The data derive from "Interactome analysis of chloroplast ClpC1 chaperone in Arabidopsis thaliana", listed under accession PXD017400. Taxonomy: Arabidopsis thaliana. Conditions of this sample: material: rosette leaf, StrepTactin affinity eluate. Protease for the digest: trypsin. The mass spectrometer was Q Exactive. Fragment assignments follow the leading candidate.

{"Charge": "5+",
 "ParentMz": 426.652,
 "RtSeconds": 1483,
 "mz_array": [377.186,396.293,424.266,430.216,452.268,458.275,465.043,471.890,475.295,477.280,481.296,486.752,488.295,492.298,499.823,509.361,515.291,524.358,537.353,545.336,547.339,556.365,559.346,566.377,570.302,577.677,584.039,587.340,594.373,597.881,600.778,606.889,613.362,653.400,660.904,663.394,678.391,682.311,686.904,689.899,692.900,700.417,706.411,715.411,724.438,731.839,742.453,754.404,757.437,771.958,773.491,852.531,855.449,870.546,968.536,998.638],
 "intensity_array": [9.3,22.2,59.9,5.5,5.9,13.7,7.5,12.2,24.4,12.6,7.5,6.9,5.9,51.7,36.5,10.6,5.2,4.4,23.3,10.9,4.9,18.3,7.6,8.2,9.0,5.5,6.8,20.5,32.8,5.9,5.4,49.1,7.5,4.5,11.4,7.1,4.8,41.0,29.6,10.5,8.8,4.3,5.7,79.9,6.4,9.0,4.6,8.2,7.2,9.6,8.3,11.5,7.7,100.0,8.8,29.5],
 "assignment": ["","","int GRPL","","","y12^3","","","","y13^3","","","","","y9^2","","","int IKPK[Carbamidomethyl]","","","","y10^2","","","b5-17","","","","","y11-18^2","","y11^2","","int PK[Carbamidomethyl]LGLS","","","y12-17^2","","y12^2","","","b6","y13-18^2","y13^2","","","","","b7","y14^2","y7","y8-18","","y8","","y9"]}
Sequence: YGRPLLGC[Carbamidomethyl]TIKPK[Carbamidomethyl]LGLSAK 0.70